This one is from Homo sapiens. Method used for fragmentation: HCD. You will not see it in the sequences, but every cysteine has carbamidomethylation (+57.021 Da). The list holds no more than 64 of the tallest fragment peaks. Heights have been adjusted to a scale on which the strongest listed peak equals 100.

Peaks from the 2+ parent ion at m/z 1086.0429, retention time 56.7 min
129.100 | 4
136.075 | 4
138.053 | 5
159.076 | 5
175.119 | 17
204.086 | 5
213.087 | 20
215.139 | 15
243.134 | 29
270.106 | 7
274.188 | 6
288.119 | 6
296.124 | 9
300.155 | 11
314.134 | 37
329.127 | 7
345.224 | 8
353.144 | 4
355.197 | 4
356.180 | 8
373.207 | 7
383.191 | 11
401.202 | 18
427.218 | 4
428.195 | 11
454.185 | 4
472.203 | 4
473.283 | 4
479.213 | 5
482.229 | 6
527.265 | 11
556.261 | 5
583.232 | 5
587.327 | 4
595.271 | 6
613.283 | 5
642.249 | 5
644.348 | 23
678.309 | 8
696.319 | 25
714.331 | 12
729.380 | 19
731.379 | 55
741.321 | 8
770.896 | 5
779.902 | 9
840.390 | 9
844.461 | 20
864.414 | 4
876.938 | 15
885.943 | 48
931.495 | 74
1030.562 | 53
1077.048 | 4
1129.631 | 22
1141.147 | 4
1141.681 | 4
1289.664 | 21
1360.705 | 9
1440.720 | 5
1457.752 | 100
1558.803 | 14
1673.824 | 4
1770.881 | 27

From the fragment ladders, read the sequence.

For precursor m/z 1086.0429 and charge 2+: neutral mass 2170.071 Da.

The y series is read from the C-terminus and starts from water plus a proton (19.018):
y1 175.119: +156.101 = R
y2 274.188: +99.069 = V
y3 345.224: +71.036 = A
y4 473.283: +128.059 = Q
y5 587.327: +114.044 = N
y6 644.348: +57.021 = G
y7 731.379: +87.031 = S
y8 844.461: +113.082 = L/I
y9 931.495: +87.034 = S
y10 1030.562: +99.067 = V
y11 1129.631: +99.069 = V
y12 1289.664: +160.033 = C(+57.02)
y13 1360.705: +71.041 = A
y14 1457.752: +97.047 = P
y15 1558.803: +101.051 = T
y16 1673.824: +115.021 = D
y17 1770.881: +97.057 = P
Gap between the last y ion and the whole peptide (MH+): 400.20 = unidentified residues

b ladder (N-terminus first), start = proton (1.007):
b2 243.134: +242.127 = a gap that may be E + L/I, or K + N (this step gives no order)
b3 300.155: +57.021 = G
b4 401.202: +101.047 = T
b6 613.283: +212.081 = a gap that may be D + P (this step gives no order)
b7 714.331: +101.048 = T

Combined: <gap 242.127>GTPDTPACVVSLSGNQAVR. These steps give only the mass of each gap. Each L may be isoleucine.

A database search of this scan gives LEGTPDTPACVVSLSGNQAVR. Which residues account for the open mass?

242.127 Da is LE, whose residues add up to 242.127.
Whole peptide: calculated 2170.069 Da, measured 2170.071.

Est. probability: 99%
Peak identities: GT internal at 159.08, y1 at 175.12, PD internal at 213.09, a2 at 215.14, b2 at 243.13, EGT-H2O internal at 270.11, y2 at 274.19, EGT internal at 288.12, TPD-H2O internal at 296.12, b3 at 300.16, TPD internal at 314.13, PAC internal at 329.13, y3 at 345.22, a4 at 373.21, b4-H2O at 383.19, b4 at 401.20, PACV internal at 428.20, y4 at 473.28, PACVV internal at 527.27, y5 at 587.33, b6-H2O at 595.27, b6 at 613.28, y6 at 644.35, b7-H2O at 696.32, b7 at 714.33, y14 2+ at 729.38, y7 at 731.38, y15-H2O 2+ at 770.90, y15 2+ at 779.90, y8 at 844.46, b9-H2O at 864.41, y17-H2O 2+ at 876.94, y17 2+ at 885.94, y9 at 931.50, y10 at 1030.56, y11 at 1129.63, y12 at 1289.66, y13 at 1360.71, y14 at 1457.75, y15 at 1558.80, y16 at 1673.82, y17 at 1770.88